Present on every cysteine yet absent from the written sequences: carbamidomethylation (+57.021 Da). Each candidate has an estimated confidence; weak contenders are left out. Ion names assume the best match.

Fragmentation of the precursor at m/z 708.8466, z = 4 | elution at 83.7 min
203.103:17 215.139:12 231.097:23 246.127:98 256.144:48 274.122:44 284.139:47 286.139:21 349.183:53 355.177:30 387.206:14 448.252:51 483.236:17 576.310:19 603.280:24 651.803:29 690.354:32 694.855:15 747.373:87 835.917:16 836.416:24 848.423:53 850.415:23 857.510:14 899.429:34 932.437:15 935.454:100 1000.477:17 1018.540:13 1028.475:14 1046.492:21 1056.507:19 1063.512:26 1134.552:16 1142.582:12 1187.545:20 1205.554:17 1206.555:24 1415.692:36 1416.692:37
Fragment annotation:
  215.139 internal LT
  246.127 a2
  256.144 internal PW-28
  274.122 b2
  284.139 internal PW
  349.183 y3
  355.177 internal PWA
  387.206 b3
  448.252 y4
  483.236 internal PWAQ
  576.310 y5
  603.280 b9^2
  651.803 b10^2
  690.354 y6
  747.373 y7
  848.423 y8
  935.454 y9
  1046.492 y10-17
  1063.512 y10
  1134.552 y11
  1187.545 b9-18
  1205.554 b9
  1206.555 b9+i
  1415.692 b11
  1416.692 precursor^2
Interpretation: CILTWHHQEPLPWAQSTGNQVSSR
Confidence in the match: 0.99
Modifications: only the fixed ones
Chemical formula: C124H186N38O37S
Calculated mass: 2831.3562 Da
Precursor mass error: +0.4 ppm
Bond coverage: 14 of 23
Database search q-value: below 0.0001

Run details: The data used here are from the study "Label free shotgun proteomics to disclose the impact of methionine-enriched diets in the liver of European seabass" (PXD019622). This sample is of Dicentrarchus labrax origin. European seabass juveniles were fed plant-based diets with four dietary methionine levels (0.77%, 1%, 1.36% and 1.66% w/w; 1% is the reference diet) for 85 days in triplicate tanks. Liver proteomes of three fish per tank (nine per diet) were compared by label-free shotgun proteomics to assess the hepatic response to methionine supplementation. The proteins were cleaved with trypsin. Spectra were acquired on Q Exactive.